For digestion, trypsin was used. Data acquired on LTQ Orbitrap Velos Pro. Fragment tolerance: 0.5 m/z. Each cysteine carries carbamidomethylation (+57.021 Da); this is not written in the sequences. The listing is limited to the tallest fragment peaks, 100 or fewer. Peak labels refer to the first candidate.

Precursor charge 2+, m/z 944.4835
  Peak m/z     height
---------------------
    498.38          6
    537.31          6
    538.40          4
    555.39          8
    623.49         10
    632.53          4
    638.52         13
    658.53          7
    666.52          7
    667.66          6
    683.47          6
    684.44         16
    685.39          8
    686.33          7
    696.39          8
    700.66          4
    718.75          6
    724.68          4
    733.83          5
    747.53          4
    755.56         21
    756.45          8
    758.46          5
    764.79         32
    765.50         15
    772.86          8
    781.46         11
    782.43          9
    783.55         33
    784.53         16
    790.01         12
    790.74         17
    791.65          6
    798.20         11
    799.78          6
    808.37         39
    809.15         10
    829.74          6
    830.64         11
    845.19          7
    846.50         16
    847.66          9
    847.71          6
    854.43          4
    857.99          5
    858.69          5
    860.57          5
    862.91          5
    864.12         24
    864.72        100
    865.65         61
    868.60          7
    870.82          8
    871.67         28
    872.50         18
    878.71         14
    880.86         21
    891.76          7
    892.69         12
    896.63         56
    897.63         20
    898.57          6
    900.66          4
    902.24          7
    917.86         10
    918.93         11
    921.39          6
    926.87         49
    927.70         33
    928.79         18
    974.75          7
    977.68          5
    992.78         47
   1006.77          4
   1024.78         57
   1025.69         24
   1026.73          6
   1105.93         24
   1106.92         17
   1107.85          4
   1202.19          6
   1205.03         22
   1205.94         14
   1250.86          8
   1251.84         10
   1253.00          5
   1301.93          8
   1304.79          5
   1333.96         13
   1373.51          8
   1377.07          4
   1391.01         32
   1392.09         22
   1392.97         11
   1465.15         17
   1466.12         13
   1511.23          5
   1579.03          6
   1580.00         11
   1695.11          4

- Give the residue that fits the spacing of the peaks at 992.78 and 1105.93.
  The gap amounts to 113.15; the matching residue is leucine or isoleucine (L/I) at residue mass 113.08.

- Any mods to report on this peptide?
  No, nothing to report.

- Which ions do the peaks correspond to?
  638.52 y5 | 864.72 y7 +PE | 992.78 y8 +K | 1105.93 y9 +L | 1205.03 y10 +V | 1333.96 y11 +E | 1391.01 y12 +G | 764.79 y13^2+ +H | 808.37 y14^2+ +S | 498.38 b4 | 555.39 b5 +G | 684.44 b6 +E | 783.55 b7 +V | 896.63 b8 +L | 1024.78 b9 +K | 1250.86 b11 +PE | 1579.03 b14 +TIN | 871.67 b15^2+ +Y | 974.75 y8-H2O | 666.52 b6-H2O | 765.50 b7-H2O | 878.71 b8-H2O | 1006.77 b9-H2O | 755.56 a7 | 685.39 b6 isotope | 784.53 b7 isotope | 865.65 y7 isotope | 897.63 b8 isotope | 1025.69 b9 isotope | 1106.92 y9 isotope | 1205.94 y10 isotope | 1392.09 y12 isotope

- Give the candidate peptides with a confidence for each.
  SWSHGEVLKPETINYK
Confidence in the match: 0.99

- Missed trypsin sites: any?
  No missed cleavages.

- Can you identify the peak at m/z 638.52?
  The signal at m/z 638.52 corresponds to y5, namely the last 5 residues (TINYK), charge 1+.

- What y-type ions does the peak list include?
  y5, y7, y8, y9, y10, y11, y12, y13 and y14.

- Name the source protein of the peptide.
  DNA-directed RNA polymerase subunit beta' (rpoC, Q6MRX5, Mycoplasma mycoides), residues 22 to 37.